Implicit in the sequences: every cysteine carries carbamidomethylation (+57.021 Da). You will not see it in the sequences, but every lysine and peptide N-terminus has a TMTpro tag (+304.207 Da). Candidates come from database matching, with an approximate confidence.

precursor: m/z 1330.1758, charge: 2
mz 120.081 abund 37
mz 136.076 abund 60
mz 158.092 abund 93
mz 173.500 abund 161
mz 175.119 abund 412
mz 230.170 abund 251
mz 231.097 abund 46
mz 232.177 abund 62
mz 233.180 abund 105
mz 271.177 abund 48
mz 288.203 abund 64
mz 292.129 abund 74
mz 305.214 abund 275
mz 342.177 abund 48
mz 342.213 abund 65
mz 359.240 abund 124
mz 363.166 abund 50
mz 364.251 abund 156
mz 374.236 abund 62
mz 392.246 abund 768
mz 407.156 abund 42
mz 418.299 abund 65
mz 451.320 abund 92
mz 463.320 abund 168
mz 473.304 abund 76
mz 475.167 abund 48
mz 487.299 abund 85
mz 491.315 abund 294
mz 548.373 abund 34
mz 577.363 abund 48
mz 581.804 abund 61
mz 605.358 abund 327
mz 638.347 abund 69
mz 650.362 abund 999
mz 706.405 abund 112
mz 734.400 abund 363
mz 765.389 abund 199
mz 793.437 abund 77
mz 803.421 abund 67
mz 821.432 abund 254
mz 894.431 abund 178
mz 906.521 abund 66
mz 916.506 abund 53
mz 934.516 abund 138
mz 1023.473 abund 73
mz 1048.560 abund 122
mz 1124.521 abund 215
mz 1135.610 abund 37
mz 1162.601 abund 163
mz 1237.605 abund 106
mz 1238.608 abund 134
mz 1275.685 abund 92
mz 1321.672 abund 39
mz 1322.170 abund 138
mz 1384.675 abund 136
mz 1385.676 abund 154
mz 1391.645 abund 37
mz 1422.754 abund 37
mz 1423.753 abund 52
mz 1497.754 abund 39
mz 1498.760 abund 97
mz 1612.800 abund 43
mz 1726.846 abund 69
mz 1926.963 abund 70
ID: SVNESLNNLFITEEDYQALR
Probability: 99%
Modified residues: only the fixed ones; Monoisotopic mass: 2658.3462 Da; Mass error: -3.4 ppm; Intensity explained: 83%; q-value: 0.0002; Source protein: Clathrin heavy chain 1 (Cltc, P11442); Precursor neutral mass: 2658.337 Da; Residues the ladder does not order: none
Peak identities: 175.119 y1 | 288.203 y2 | 359.240 y3 | 487.299 y4 | 650.362 y5 | 765.389 y6 | 894.431 y7 | 1023.473 y8 | 1124.521 y9 | 1237.605 y10 | 1384.675 y11 | 1497.754 y12 | 392.246 b1 | 491.315 b2 | 605.358 b3 | 734.400 b4 | 821.432 b5 | 934.516 b6 | 1048.560 b7 | 1162.601 b8 | 1275.685 b9 | 1422.754 b10 | 158.092 y1-NH3 | 271.177 y2-NH3 | 342.213 y3-NH3 | 473.304 b2-H2O | 803.421 b5-H2O | 916.506 b6-H2O | 364.251 a1 | 463.320 a2 | 577.363 a3 | 706.405 a4 | 793.437 a5 | 906.521 a6 | 1321.672 p-NH3²⁺ | 231.097 internal TE | 292.129 internal YQ | 342.177 internal LNN | 363.166 internal YQA | 407.156 internal DYQ | 475.167 internal TEED | 120.081 immonium F | 136.076 immonium Y | 305.214 cleaved tag | 1238.608 y10 iso1 | 1385.676 y11 iso1 | 1423.753 b10 iso1

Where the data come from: The sample was obtained from Rattus norvegicus. Sample conditions: material: whole brain. The protease used was trypsin. Note that the data were acquired on Orbitrap Fusion with HCD fragmentation.